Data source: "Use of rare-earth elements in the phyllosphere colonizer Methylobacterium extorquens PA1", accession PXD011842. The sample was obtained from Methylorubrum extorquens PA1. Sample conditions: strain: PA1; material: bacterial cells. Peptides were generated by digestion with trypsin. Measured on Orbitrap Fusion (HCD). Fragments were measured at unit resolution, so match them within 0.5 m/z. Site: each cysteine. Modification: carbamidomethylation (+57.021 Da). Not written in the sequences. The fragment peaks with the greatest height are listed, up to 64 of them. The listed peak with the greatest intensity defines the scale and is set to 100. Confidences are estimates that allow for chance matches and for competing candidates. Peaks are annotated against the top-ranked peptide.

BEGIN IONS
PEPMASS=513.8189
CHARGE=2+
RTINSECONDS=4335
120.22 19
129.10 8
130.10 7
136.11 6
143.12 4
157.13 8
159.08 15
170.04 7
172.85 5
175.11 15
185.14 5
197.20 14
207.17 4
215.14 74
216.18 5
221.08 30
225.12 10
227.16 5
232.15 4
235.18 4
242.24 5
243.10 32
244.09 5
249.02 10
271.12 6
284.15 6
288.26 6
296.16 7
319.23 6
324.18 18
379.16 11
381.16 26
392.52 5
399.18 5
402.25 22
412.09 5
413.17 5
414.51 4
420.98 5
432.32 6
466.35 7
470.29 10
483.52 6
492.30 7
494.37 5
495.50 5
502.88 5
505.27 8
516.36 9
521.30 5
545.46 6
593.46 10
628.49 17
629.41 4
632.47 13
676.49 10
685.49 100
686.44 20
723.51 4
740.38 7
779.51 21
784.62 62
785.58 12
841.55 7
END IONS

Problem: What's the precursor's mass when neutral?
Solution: 1025.623 Da, obtained as 2 × (m/z − 1.00728).

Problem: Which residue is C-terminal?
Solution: Arginine (R)

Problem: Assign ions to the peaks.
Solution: y1 (175.11), y2 (288.26), y3 (402.25), y5 (628.49), y6 (685.49), y7 (784.62), b2 (243.10), b4 (399.18), y1-18 (157.13), y2-17 (271.12), b2-18 (225.12), b3-18 (324.18), b4-18 (381.16), b5-18 (494.37), a2 (215.14), y5 M+1 (629.41), y6 M+1 (686.44), y7 M+1 (785.58)

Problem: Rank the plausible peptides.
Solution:
1) EIVGLLNLR	0.99